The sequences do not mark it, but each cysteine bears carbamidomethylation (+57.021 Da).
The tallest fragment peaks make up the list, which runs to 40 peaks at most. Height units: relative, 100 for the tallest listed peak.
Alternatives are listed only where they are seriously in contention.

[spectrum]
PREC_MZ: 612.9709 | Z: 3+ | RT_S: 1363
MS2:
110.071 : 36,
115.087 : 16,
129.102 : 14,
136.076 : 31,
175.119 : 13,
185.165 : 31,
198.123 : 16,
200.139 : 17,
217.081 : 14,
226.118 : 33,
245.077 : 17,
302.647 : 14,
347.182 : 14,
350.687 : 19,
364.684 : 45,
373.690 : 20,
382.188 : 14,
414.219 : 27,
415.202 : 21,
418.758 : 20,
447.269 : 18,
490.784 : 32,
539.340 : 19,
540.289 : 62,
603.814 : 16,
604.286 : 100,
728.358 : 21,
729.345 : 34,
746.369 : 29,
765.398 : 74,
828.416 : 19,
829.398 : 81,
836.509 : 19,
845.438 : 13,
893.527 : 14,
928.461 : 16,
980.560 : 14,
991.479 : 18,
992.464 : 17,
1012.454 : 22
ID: QVHPFHVYPQPGM(+15.99)QR
Reliability: 90%
Modifications: oxidation on M13
Molecular formula: C83H121N25O21S
Intensity explained: 73%
Backbone bonds with an ion: 5 of 14
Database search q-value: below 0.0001
Protein match: BAG family molecular chaperone regulator 3 (BAG3, O95817)
Position in protein: 107-121
Observed mass: 1835.891 Da
Fragment annotation: 110.07 is imm(H) | 136.08 is imm(Y) | 175.12 is y1 | 198.12 is int PQ-CO | 200.14 is a2 | 226.12 is int PQ | 302.65 is y5++ | 347.18 is b3-H2O | 364.68 is b6-H2O++ | 373.69 is b6++ | 382.19 is int HPF | 414.22 is b7-H2O++ | 415.20 is y7++ | 540.29 is y5-CH4SO | 604.29 is y5 | 728.36 is b6-H2O | 729.35 is b6-NH3 | 746.37 is b6 | 765.40 is y7-CH4SO | 828.42 is b7-NH3 | 829.40 is y7 | 845.44 is b7 | 928.46 is y8-CH4SO | 991.48 is b8-NH3 | 992.46 is y8

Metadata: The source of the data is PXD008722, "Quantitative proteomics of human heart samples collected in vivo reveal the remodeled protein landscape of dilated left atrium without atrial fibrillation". The sample was prepared from Homo sapiens. Experimental condition: material: right atrium biopsy; clinical group: mitral valve regurgitation; fraction: 5. Digestion enzyme: trypsin. How were the spectra acquired? On Q Exactive, using HCD.